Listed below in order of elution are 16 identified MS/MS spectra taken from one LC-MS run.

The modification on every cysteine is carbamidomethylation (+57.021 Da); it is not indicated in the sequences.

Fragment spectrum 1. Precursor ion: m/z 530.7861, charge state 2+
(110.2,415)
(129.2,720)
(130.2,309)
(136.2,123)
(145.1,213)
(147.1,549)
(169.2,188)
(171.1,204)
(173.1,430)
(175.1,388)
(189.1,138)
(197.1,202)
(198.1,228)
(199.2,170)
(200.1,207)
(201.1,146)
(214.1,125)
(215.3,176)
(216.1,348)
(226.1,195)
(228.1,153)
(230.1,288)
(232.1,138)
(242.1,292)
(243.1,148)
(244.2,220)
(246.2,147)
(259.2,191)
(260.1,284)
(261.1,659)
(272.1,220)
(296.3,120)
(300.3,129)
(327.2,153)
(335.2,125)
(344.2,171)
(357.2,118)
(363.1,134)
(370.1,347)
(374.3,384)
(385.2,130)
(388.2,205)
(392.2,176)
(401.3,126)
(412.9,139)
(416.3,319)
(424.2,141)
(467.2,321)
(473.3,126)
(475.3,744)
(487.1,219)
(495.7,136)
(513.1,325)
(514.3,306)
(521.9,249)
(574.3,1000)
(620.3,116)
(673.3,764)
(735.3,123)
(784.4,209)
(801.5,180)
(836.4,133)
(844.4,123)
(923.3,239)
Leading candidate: DGSQVVTLNK
Confidence: 0.99
Neutral mass: 1059.558 Da
Residues whose order the peaks leave open: none
Annotation: y1 = 147.1, y2 = 261.1, y3 = 374.3, y4 = 475.3, y5 = 574.3, y6 = 673.3, y7 = 801.5, y7^2+ = 401.3, y9^2+ = 473.3, b2 = 173.1, b3 = 260.1, b4 = 388.2, b5 = 487.1, y3-NH3 = 357.2, y7-NH3 = 784.4, b3-H2O = 242.1, b4-H2O = 370.1, a2 = 145.1, a3 = 232.1, precursor-H2O^2+ = 521.9

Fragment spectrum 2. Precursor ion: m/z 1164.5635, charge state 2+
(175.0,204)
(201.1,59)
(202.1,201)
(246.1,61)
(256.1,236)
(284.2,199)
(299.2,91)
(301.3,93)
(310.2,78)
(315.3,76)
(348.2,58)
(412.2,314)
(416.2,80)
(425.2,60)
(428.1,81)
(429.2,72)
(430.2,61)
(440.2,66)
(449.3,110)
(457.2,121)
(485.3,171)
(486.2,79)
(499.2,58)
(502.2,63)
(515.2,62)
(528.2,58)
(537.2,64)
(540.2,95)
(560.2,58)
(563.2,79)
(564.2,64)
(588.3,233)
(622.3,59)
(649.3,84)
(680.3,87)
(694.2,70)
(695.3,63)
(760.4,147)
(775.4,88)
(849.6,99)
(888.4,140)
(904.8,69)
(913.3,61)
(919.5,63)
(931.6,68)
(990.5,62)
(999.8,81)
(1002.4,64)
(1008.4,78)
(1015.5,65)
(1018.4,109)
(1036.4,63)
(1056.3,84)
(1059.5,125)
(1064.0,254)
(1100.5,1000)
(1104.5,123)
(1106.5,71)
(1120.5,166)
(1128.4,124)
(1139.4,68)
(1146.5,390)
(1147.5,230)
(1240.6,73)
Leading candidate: SNPWQQFAETHNKGDRVEGK
Confidence: 0.90
Neutral mass: 2327.112 Da
Residues whose order the peaks leave open: S1-N2, Q5-E9, T10-H11, N12-K13, G14-D15, R16-K20
Annotation: y5 = 588.3, y7 = 760.4, y9 = 1002.4, y11 = 1240.6, y17^2+ = 1015.5, y18^2+ = 1064.0, b2 = 202.1, b3 = 299.2, b4 = 485.3, y15-H2O^2+ = 849.6, a4 = 457.2, a8 = 931.6, b7 or y8 = 888.4

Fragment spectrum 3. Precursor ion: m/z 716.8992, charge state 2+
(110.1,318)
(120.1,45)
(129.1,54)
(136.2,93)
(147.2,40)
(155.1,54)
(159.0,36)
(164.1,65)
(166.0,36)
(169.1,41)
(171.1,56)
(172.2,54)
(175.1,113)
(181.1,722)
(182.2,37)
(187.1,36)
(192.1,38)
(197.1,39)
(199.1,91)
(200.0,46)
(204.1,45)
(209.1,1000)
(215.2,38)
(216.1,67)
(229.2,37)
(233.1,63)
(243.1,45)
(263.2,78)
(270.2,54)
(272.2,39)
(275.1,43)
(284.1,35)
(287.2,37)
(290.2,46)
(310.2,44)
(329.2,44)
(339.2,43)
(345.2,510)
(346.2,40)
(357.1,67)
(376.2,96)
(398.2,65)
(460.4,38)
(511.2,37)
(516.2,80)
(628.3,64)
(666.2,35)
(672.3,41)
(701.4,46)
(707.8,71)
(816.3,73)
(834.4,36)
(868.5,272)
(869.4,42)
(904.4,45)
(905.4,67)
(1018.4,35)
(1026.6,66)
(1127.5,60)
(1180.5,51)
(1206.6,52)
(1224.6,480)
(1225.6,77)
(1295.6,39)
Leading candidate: HAPTGTPVLVDGIR
Confidence: 0.99
Neutral mass: 1431.784 Da
Residues whose order the peaks leave open: H1-A2, P3-T4, G5-T6, P7-V8, L9-D11, G12-I13
Annotation: y1 = 175.1, y3 = 345.2, y6 = 672.3, y8 = 868.5, y10 = 1026.6, y12 = 1224.6, b2 = 209.1, y2-H2O = 270.2, y12-H2O = 1206.6, b12-H2O = 1127.5, a2 = 181.1, precursor-H2O^2+ = 707.8, y8 iso1 = 869.4, y12 iso1 = 1225.6

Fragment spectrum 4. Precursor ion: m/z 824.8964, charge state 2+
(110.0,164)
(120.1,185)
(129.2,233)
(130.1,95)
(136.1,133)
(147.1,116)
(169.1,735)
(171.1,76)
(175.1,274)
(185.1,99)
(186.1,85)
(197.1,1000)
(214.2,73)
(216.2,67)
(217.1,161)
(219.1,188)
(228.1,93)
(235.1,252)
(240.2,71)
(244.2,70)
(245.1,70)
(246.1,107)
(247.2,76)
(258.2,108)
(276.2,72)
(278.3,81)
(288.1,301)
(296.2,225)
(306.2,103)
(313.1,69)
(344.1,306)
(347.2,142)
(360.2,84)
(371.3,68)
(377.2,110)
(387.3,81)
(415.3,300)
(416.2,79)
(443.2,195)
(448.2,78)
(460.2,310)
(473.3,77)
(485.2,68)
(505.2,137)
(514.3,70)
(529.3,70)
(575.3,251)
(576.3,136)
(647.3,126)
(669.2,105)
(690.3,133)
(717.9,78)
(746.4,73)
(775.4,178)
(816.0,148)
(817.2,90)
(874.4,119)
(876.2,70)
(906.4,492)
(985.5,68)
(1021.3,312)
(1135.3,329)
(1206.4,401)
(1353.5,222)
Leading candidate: VPVFANDSEDDITAR
Confidence: 0.99
Neutral mass: 1647.778 Da
Residues whose order the peaks leave open: S8-E9
Annotation: y1 = 175.1, y2 = 246.1, y3 = 347.2, y4 = 460.2, y5 = 575.3, y6 = 690.3, y8 = 906.4, y9 = 1021.3, y10 = 1135.3, y11 = 1206.4, y12 = 1353.5, y14^2+ = 775.4, b2 = 197.1, b3 = 296.2, b4 = 443.2, b5 = 514.3, y2-H2O = 228.1, y13-H2O^2+ = 717.9, b3-H2O = 278.3, a2 = 169.1, a4 = 415.3, precursor-H2O^2+ = 816.0, immonium F = 120.1

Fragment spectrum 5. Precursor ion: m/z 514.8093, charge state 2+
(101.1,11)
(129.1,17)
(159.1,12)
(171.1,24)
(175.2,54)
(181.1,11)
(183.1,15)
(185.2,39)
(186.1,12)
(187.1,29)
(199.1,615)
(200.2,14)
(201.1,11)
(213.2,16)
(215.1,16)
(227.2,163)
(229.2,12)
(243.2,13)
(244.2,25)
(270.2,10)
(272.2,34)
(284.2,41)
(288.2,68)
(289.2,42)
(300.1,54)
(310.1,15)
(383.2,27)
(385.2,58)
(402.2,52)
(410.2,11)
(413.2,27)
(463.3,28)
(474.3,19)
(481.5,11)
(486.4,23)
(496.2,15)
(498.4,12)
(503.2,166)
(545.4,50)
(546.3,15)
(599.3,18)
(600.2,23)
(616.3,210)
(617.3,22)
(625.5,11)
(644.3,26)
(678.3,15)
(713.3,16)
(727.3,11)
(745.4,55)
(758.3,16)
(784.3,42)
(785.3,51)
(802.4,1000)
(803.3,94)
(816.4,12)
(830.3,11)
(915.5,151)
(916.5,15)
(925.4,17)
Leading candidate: LLGELTLNR
Confidence: 0.99
Organism: Salmonella phage
Neutral mass: 1027.604 Da
Residues whose order the peaks leave open: L7-N8
Annotation: y1 = 175.2, y3 = 402.2, y4 = 503.2, y5 = 616.3, y6 = 745.4, y7 = 802.4, y8 = 915.5, b2 = 227.2, b3 = 284.2, b4 = 413.2, y2-NH3 = 272.2, y4-NH3 = 486.4, y7-NH3 = 785.3, a2 = 199.1, y5 iso1 = 617.3, y7 iso1 = 803.3, y8 iso1 = 916.5

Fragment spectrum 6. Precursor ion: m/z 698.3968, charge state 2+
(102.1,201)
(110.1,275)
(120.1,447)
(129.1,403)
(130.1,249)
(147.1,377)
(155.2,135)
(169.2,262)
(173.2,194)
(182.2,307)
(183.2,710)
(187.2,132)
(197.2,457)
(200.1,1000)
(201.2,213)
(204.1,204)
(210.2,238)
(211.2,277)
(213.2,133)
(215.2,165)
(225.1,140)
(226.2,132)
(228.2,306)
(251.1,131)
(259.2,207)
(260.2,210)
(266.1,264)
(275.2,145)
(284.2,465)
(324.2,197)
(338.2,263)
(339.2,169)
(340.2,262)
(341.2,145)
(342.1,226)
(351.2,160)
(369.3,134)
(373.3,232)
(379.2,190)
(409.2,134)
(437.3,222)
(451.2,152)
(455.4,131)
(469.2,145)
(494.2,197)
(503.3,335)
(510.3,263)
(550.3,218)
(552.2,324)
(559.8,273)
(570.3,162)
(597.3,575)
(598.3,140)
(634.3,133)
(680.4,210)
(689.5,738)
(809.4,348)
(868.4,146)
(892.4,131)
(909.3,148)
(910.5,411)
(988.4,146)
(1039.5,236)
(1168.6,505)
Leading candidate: QVEETLVSHLLK
Confidence: 0.99
Neutral mass: 1394.779 Da
Residues whose order the peaks leave open: L6-V7
Annotation: y1 = 147.1, y2 = 260.2, y3 = 373.3, y4 = 510.3, y5 = 597.3, y7 = 809.4, y8 = 910.5, y9 = 1039.5, y10 = 1168.6, y11^2+ = 634.3, b2 = 228.2, y1-H2O = 129.1, b3-NH3 = 340.2, b4-NH3 = 469.2, b5-NH3 = 570.3, b8-H2O = 868.4, a2 = 200.1, precursor-H2O^2+ = 689.5, immonium H = 110.1, y5 iso1 = 598.3

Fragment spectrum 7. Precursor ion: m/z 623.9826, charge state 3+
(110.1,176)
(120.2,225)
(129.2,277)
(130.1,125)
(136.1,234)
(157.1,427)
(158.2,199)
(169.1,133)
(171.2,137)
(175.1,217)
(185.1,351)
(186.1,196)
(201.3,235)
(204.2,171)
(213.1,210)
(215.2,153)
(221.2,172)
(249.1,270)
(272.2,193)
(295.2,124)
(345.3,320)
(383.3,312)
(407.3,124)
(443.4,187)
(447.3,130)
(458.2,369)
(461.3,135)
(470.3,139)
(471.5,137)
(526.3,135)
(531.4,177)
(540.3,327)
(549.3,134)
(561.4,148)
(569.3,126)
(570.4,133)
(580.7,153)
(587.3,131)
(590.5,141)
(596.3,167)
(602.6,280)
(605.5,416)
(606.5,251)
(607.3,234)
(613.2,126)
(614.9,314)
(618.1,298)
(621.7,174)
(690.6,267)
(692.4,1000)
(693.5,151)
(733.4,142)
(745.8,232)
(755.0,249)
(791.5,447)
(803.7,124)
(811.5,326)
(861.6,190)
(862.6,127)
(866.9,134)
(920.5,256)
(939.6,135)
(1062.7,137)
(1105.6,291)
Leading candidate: M(+15.99)TIEHHGQEVSFIGLR
Confidence: 0.99
Organism: Salmonella phage
Neutral mass: 1868.926 Da
Residues whose order the peaks leave open: M1-T2, I3-E4, G7-Q8, G14-L15
Annotation: y1 = 175.1, y3 = 345.3, y4 = 458.2, y5 = 605.5, y6 = 692.4, y7 = 791.5, y8 = 920.5, y10 = 1105.6, y11^2+ = 621.7, y12^2+ = 690.6, y14^2+ = 811.5, b2 = 249.1, b6^2+ = 383.3, b9^2+ = 540.3, y1-H2O = 157.1, b9-H2O^2+ = 531.4, precursor-H2O^3+ = 618.1, immonium H = 110.1, immonium F = 120.2, y6 iso1 = 693.5

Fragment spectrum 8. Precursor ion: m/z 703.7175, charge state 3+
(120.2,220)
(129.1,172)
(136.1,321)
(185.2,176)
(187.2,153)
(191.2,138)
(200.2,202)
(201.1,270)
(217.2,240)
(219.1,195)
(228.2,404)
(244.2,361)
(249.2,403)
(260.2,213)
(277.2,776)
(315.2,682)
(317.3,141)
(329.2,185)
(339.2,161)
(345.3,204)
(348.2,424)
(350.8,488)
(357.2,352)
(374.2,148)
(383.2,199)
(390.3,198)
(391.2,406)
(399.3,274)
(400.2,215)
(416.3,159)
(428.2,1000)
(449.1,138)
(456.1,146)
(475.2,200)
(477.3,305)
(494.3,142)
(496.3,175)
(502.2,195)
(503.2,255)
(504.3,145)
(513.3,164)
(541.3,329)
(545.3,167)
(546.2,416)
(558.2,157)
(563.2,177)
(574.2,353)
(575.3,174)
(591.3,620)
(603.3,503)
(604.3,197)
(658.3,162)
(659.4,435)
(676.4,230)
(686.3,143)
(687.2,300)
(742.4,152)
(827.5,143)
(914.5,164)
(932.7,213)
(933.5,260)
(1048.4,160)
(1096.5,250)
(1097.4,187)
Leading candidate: RPDYAPPLADVATPNAIVTK
Confidence: 0.90
Neutral mass: 2108.131 Da
Residues whose order the peaks leave open: R1-D3, Y4-A5, A9-D10, A12-T13, P14-K20
Annotation: y7 = 742.4, y9 = 914.5, b3^2+ = 185.2, b5 = 603.3, b6^2+ = 350.8, b7^2+ = 399.3, b8^2+ = 456.1, b10 = 1096.5, y3-H2O = 329.2, y5-H2O = 513.3, a1 or y1-H2O = 129.1, immonium Y = 136.1, b5 iso1 = 604.3, b10 iso1 = 1097.4

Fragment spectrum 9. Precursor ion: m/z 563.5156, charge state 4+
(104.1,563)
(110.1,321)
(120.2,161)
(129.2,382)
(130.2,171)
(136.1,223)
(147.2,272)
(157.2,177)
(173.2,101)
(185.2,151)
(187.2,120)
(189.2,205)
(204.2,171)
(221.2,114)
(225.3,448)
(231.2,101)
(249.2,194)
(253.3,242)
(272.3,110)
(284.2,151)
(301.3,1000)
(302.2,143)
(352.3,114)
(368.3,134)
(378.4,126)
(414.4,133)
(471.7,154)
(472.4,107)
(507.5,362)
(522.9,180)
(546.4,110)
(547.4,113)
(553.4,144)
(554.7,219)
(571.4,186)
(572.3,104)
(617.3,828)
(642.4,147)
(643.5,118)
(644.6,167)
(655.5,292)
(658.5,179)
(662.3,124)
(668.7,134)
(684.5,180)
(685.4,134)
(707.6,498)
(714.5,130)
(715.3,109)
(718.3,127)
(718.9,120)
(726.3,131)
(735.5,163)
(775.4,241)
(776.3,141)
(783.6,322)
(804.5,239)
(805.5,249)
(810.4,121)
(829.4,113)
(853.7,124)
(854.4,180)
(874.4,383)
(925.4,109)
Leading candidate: MGVDPWHNWDAHYEVLPGK
Confidence: 0.99
Neutral mass: 2250.033 Da
Residues whose order the peaks leave open: V3-D4, P5-W6, H7-D10, A11-Y13, E14-V15
Annotation: y1 = 147.2, y2 = 204.2, y3 = 301.3, y4 = 414.4, y6 = 642.4, y9^2+ = 507.5, y13^2+ = 783.6, y15^3+ = 617.3, y18^3+ = 707.6, b2 = 189.2, y1-H2O = 129.2, y2-NH3 = 187.2, y3-NH3 = 284.2, b11^2+ or y16^3+ = 655.5, immonium M = 104.1, immonium H = 110.1, immonium Y = 136.1

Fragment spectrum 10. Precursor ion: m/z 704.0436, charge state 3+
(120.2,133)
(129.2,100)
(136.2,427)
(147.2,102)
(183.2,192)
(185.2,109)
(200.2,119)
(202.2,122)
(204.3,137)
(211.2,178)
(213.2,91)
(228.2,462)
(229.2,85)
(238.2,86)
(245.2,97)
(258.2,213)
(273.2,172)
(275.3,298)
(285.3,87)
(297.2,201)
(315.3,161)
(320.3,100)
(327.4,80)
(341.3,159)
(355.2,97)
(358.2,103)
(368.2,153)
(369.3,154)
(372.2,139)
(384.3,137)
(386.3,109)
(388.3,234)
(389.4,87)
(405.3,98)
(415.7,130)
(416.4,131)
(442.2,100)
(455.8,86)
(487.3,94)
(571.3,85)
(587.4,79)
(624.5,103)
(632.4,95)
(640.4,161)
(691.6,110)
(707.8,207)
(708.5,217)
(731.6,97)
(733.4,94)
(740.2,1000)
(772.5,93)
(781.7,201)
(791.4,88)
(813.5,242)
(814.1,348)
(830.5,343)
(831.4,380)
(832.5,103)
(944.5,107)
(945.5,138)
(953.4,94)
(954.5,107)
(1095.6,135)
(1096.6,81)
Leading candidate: LNSAVFPSAQGGPLM(+15.99)HVIAGK
Confidence: 0.99
Neutral mass: 2109.109 Da
Residues whose order the peaks leave open: L1-N2, S8-Q10, G11-M15
Annotation: y1 = 147.2, y2 = 204.3, y3 = 275.3, y4 = 388.3, y5 = 487.3, y6 = 624.5, y11 = 1095.6, y14^2+ = 691.6, y15^2+ = 740.2, y16^2+ = 813.5, b2 = 228.2, b3 = 315.3, b4 = 386.3, b6 = 632.4, y1-H2O = 129.2, y3-NH3 = 258.2, b3-H2O = 297.2, b4-H2O = 368.2, b4-NH3 = 369.3, a2 = 200.2, a4 = 358.2, immonium F = 120.2, y4 iso1 = 389.4, y11 iso1 = 1096.6

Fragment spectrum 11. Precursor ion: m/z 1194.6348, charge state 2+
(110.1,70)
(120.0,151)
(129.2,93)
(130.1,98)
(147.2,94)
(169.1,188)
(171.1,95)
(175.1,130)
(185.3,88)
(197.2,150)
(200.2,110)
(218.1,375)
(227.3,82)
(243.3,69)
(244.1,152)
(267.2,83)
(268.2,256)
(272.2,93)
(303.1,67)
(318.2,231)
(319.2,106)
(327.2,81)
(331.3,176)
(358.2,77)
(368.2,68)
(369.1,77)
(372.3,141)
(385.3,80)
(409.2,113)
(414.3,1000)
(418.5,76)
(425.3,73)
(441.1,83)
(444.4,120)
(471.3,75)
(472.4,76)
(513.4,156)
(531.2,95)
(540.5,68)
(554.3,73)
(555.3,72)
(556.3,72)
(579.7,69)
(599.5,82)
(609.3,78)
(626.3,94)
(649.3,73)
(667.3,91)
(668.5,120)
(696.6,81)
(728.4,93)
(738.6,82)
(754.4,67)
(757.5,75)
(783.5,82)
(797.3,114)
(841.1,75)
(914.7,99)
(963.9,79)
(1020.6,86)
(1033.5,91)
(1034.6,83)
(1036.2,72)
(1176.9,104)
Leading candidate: AVFFNEGQLADADRVELVPVAK
Confidence: 0.90
Organism: Salmonella phage
Neutral mass: 2387.255 Da
Residues whose order the peaks leave open: A1-V2, F4-E6, G7-E16, P19-V20
Annotation: y1 = 147.2, y2 = 218.1, y4 = 414.3, y5 = 513.4, y6 = 626.3, y16^2+ = 841.1, y19^2+ = 1036.2, b2 = 171.1, b3 = 318.2, y1-H2O = 129.2, y1-NH3 = 130.1, y2-H2O = 200.2, y6-NH3 = 609.3, immonium F = 120.0

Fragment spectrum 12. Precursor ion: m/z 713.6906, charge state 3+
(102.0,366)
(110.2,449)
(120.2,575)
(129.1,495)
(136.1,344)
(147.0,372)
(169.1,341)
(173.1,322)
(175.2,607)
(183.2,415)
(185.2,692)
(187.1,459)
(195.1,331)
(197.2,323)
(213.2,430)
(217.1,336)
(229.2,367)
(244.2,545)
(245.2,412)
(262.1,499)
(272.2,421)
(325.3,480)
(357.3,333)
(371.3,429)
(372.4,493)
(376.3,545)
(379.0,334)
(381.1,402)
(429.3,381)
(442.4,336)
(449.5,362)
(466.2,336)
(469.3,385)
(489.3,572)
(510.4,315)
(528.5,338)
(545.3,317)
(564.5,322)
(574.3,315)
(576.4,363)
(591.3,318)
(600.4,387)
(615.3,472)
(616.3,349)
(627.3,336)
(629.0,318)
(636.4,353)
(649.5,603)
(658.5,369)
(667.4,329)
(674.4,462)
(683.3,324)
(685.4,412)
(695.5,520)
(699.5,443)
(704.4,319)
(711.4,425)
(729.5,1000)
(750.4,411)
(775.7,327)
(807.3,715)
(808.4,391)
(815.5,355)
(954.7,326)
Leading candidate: NPIGYLAIVDEM(+15.99)GNFINSR
Confidence: 0.99
Organism: Salmonella phage
Neutral mass: 2138.050 Da
Residues whose order the peaks leave open: N1-I3, G4-Y5, L6-A7, V9-M12
Annotation: y1 = 175.2, y2 = 262.1, y3 = 376.3, y4 = 489.3, y5 = 636.4, y6 = 750.4, y7 = 807.3, y11^2+ = 649.5, b3 = 325.3, b5 = 545.3, b7 = 729.5, b13^2+ = 695.5, immonium F = 120.2, immonium Y = 136.1, y7 iso1 = 808.4

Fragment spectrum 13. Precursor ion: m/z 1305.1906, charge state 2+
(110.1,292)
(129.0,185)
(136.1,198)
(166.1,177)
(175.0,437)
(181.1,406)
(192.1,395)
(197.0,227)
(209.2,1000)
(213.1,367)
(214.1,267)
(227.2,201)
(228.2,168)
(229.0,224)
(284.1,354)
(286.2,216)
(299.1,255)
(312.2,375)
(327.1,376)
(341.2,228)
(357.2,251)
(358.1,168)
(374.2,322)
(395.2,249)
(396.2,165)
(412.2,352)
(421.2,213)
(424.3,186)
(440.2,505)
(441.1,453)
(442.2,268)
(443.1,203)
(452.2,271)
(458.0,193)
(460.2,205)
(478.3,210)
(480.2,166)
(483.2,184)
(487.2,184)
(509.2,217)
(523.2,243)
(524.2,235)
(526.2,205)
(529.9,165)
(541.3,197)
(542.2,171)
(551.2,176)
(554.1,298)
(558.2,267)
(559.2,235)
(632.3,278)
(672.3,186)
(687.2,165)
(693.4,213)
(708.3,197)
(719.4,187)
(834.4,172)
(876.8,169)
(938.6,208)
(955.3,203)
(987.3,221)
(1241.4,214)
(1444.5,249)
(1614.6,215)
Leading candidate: GVGLLLNNTIVAGTNNANWEALAQR
Confidence: 0.90
Organism: Salmonella phage
Neutral mass: 2608.367 Da
Residues whose order the peaks leave open: G1-G3, L6-I10, V11-A12, G13-A17, N18-W19, A23-Q24
Annotation: y1 = 175.0, y3 = 374.2, y4 = 487.2, y5 = 558.2, y6 = 687.2, y8 = 987.3, y13 = 1444.5, y15 = 1614.6, b3 = 214.1, b4 = 327.1, b5 = 440.2, y3-NH3 = 357.2, y5-NH3 = 541.3, b3-NH3 = 197.0, a2 = 129.0, a4 = 299.1, a5 = 412.2

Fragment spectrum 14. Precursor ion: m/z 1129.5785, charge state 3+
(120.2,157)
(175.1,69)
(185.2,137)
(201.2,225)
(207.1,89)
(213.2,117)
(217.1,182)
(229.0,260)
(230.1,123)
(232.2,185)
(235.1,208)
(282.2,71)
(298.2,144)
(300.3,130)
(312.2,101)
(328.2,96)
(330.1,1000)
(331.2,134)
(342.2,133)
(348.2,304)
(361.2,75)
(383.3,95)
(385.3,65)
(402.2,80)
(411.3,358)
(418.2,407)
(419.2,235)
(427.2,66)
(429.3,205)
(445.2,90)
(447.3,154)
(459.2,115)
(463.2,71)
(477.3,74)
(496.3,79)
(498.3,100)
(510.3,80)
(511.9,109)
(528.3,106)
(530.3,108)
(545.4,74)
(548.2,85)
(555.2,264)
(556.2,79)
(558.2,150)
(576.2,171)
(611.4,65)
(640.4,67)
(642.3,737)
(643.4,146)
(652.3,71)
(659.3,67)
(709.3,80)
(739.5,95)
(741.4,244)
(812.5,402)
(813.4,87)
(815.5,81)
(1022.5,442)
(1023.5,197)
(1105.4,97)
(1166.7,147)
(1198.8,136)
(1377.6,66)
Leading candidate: FSLVEVTQSPSLLLQGM(+15.99)VGSQM(+15.99)PIAVSHGEGR
Confidence: 0.90
Neutral mass: 3385.714 Da
Residues whose order the peaks leave open: F1-S2, V6-S9, P10-M22
Annotation: y1 = 175.1, y2 = 232.2, y3 = 361.2, y4 = 418.2, y5 = 555.2, y6 = 642.3, y7 = 741.4, y8 = 812.5, y9^2+ = 463.2, y10 = 1022.5, y10^2+ = 511.9, y23^2+ = 1198.8, b2 = 235.1, b3 = 348.2, b4 = 447.3, b5 = 576.2, b9^2+ = 496.3, b2-H2O = 217.1, b3-H2O = 330.1, b4-H2O = 429.3, b5-H2O = 558.2, a2 = 207.1, y5 iso1 = 556.2, y6 iso1 = 643.4, y8 iso1 = 813.4, y10 iso1 = 1023.5

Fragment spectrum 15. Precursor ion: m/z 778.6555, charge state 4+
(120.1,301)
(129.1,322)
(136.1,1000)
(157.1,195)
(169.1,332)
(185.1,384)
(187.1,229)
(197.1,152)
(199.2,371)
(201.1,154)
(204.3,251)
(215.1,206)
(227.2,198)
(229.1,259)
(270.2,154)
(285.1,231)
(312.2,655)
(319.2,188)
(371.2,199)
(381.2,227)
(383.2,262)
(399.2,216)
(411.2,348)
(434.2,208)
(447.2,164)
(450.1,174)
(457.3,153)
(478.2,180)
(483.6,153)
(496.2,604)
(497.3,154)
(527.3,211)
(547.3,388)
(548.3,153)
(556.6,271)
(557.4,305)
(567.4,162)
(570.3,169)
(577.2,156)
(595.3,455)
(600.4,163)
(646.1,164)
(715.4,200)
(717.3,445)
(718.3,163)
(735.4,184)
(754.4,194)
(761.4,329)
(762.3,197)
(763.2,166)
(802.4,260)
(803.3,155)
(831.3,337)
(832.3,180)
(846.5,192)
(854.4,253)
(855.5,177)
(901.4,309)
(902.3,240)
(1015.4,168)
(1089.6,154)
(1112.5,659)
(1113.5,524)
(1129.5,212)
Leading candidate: GVQAM(+15.99)LDAVIDYLPSPVDVPAINGILDDGK
Confidence: 0.99
Neutral mass: 3110.593 Da
Residues whose order the peaks leave open: G1-V2, A4-A8, I10-D11, Y12-V19, A21-I22, G24-I25, G29-K30
Annotation: y2 = 204.3, y3 = 319.2, y4 = 434.2, y5 = 547.3, y7 = 717.3, y8 = 831.3, y10 = 1015.4, y11 = 1112.5, b2 = 157.1, b3 = 285.1, b8 = 802.4, b9 = 901.4, b11 = 1129.5, y2-NH3 = 187.1, a2 or y1-H2O = 129.1, immonium Y = 136.1, y5 iso1 = 548.3, y7 iso1 = 718.3, b8 iso1 = 803.3, y8 iso1 = 832.3, y11 iso1 = 1113.5

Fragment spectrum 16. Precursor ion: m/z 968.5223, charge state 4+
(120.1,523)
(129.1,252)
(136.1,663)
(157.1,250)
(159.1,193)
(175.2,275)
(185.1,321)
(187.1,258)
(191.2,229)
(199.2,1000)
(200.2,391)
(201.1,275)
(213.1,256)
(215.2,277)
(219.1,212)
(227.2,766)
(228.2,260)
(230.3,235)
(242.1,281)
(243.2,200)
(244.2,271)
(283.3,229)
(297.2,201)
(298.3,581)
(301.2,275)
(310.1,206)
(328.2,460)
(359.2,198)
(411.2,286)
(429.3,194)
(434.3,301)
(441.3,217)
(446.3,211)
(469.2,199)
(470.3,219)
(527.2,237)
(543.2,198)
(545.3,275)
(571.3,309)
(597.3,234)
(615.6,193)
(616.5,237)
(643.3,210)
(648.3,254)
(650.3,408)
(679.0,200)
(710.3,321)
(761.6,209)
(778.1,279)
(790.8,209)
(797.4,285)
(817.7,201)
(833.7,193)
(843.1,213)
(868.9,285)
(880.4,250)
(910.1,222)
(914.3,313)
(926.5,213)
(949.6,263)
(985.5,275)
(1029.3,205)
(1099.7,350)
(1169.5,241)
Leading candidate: VINDTANRMSDIINIIDSIAFQTNILALNAAVEAAR
Confidence: 0.90
Neutral mass: 3870.060 Da
Residues whose order the peaks leave open: V1-I2, N3-T5, A6-F21, Q22-L26, L28-A30
Annotation: y1 = 175.2, y3^2+ = 159.1, y4 = 446.3, y5 = 545.3, y6 = 616.5, y9 = 914.3, y10 = 985.5, y15^2+ = 778.1, b2 = 213.1, b5 = 543.2, y1-H2O = 157.1, y4-NH3 = 429.3, b3-NH3 = 310.1, b6-NH3 = 597.3, b7-H2O = 710.3, a2 = 185.1, immonium F = 120.1

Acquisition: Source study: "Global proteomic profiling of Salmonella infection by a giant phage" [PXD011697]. Sample: Salmonella phage SPN3US. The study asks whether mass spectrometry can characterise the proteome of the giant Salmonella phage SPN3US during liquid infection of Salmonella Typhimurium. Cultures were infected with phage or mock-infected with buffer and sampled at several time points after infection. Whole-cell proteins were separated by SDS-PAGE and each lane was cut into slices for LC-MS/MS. The sample: material: cells; medium: M9CA medium with glucose. The peptides come from proteins digested with trypsin. These spectra were measured on Orbitrap Fusion Lumos. Fragment m/z values are accurate only to about 0.5.